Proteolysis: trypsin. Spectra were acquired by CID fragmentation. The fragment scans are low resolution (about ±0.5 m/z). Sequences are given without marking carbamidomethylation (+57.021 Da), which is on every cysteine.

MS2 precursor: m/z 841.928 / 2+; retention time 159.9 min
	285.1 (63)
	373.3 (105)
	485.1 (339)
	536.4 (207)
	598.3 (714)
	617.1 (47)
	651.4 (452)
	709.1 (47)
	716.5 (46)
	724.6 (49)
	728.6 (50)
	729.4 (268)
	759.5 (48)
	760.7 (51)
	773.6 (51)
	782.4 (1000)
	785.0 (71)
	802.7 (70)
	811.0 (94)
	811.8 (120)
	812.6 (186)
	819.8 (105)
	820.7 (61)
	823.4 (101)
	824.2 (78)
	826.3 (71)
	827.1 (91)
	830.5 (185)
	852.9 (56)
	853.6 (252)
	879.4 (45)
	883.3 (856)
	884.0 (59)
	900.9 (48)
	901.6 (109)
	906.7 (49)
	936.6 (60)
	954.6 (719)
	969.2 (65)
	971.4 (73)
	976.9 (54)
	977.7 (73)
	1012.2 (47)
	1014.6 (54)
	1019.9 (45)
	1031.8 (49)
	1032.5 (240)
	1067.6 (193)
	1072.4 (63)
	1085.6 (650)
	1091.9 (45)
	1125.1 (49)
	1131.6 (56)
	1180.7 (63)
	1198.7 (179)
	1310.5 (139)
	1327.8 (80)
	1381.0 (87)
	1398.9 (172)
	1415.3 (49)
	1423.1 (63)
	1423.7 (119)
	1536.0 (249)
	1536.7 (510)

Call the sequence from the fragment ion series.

The neutral mass is 1681.841 Da for the 2+ precursor at m/z 841.928.

y series, read from the C-terminus, beginning at water plus a proton (19.018):
y 373.3: +354.3 = an unassigned stretch
y 536.4: +163.1 = Y
y 651.4: +115.0 = D
y 782.4: +131.0 = M
y 853.6: +71.2 = A
y 954.6: +101.0 = T
y 1085.6: +131.0 = M
y 1198.7: +113.1 = L/I
y 1327.8: +129.1 = E
y 1398.9: +71.1 = A
Beyond the last y ion, up to the whole peptide (MH+): 283.9 = a gap that may be F + H, or H + M(+15.99), or K/Q + R (this step gives no order)

Take a proton (1.007) as the start and read the b series from the N-terminus:
b 285.1: +284.1 = a gap that may be F + H, or H + M(+15.99), or K/Q + R (this step gives no order)
b 485.1: +200.0 = a gap that may be A + E, or L/I + S, or T + V (this step gives no order)
b 598.3: +113.2 = L/I
b 729.4: +131.1 = M
b 830.5: +101.1 = T
b 901.6: +71.1 = A
b 1032.5: +130.9 = M
b 1310.5: +278.0 = a gap that may be D + Y, or F + M, or M + M(+15.99) (this step gives no order)
b 1423.7: +113.2 = L/I
b 1536.7: +113.0 = L/I
Mass difference, last b ion to MH+ minus H2O: 128.1 = K/Q

The steps fix (284.1 Da)AELMTAMDYLL(K/Q), where a mass stands for residues that they leave open. Read L as L or I.

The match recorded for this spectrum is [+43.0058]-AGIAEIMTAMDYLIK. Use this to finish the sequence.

284.1 = [+43.0058]-AGI (calculated 284.148)
Peptide mass: 1681.842 Da (calculated).

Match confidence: 0.90
Fragment ions:
mz,ion
285.1,b3
373.3,y3
485.1,b5
536.4,y4
598.3,b6
651.4,y5
729.4,b7
782.4,y6
785.0,y14^2
830.5,b8
853.6,y7
901.6,b9
936.6,y8-H2O
954.6,y8
1014.6,b10-H2O
1032.5,b10
1067.6,y9-H2O
1085.6,y9
1180.7,y10-H2O
1198.7,y10
1310.5,b12
1327.8,y11
1398.9,y12
1423.7,b13
1536.7,b14